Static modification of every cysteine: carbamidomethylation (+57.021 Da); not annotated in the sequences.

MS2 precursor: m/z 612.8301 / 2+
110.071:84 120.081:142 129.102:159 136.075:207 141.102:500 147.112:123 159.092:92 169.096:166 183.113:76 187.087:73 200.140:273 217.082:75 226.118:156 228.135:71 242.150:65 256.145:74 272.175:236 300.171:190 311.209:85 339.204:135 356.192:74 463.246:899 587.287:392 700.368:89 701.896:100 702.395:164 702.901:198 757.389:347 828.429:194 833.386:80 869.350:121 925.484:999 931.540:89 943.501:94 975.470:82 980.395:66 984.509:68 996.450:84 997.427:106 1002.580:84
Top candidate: LWPAGLGGPGGSR
Reliability: 90%
Modified residues: none; Formula: C55H85N17O15; Calculated mass: 1223.6411 Da; Precursor mass error: +3.7 ppm; Intensity explained: 62%; Bonds covered: 5 of 12; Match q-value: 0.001; Source protein: Valine--tRNA ligase (Vars1, Q9Z1Q9); Protein positions: 79-91; Order taken from the database: L1-W2, G7-R13
Fragment assignments:
110.071 84 unknown
120.081 142 unknown
129.102 159 unknown
136.075 207 unknown
141.102 500 int(PA-CO)
147.112 123 unknown
159.092 92 imm W
169.096 166 int(PA)
183.113 76 unknown
187.087 73 unknown
200.140 273 unknown
217.082 75 unknown
226.118 156 int(PAG)
228.135 71 int(GLG)
242.150 65 int(AGL)
256.145 74 unknown
272.175 236 a2
300.171 190 b2
311.209 85 unknown
339.204 135 int(PAGL)
356.192 74 unknown
463.246 899 y11^2
587.287 392 y7
700.368 89 y8
701.896 100 unknown
702.395 164 unknown
702.901 198 unknown
757.389 347 y9
828.429 194 y10
833.386 80 unknown
869.350 121 unknown
925.484 999 y11
931.540 89 unknown
943.501 94 unknown
975.470 82 unknown
980.395 66 unknown
984.509 68 unknown
996.450 84 unknown
997.427 106 unknown
1002.580 84 unknown

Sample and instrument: The specimen is from Mus musculus. Recorded for this sample: material: primary myoblasts; genotype: floxed control (Tnf flox); time: 2 days differentiation; extract: cytoplasmic protein fraction. Digestion of the proteins employed trypsin. Which instrument and fragmentation? Orbitrap Exploris 480 and HCD.